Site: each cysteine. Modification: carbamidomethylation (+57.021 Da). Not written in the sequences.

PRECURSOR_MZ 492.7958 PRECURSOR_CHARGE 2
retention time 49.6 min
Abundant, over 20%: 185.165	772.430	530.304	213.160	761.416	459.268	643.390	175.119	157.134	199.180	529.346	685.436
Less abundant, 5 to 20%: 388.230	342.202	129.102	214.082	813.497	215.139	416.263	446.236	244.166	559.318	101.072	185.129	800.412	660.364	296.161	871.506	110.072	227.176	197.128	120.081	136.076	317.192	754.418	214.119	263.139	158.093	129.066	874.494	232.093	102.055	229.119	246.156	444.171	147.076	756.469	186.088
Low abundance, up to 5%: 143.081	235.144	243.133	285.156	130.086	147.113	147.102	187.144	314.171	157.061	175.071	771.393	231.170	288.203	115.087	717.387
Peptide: LVELAAAAAR (confidence 0.99)
Monoisotopic mass: 983.5764 Da; Mass error: +0.7 ppm; Residues whose order the peaks leave open: none
Fragment matches:
* 102.055 = immonium E
* 115.087 = internal AA-CO
* 143.081 = internal AA
* 157.134 = internal LA-CO
* 158.093 = y1-NH3
* 175.119 = y1
* 185.129 = internal LA
* 185.165 = a2
* 213.160 = b2
* 214.119 = internal AAA
* 215.139 = internal EL-CO
* 229.119 = internal VE
* 243.133 = internal EL
* 246.156 = y2
* 285.156 = internal AAAA
* 296.161 = internal ELA-H2O
* 314.171 = internal ELA
* 317.192 = y3
* 342.202 = b3
* 388.230 = y4
* 459.268 = y5
* 530.304 = y6
* 643.390 = y7
* 754.418 = y8-H2O
* 772.430 = y8
* 871.506 = y9

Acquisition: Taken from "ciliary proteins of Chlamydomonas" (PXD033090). Organism: Chlamydomonas reinhardtii. The sample: strain: 21gr (CC-1690, mt+); genotype: wild type; material: cilia. Digestion: trypsin. Peptides were fragmented with HCD and the spectra were recorded on Q Exactive HF.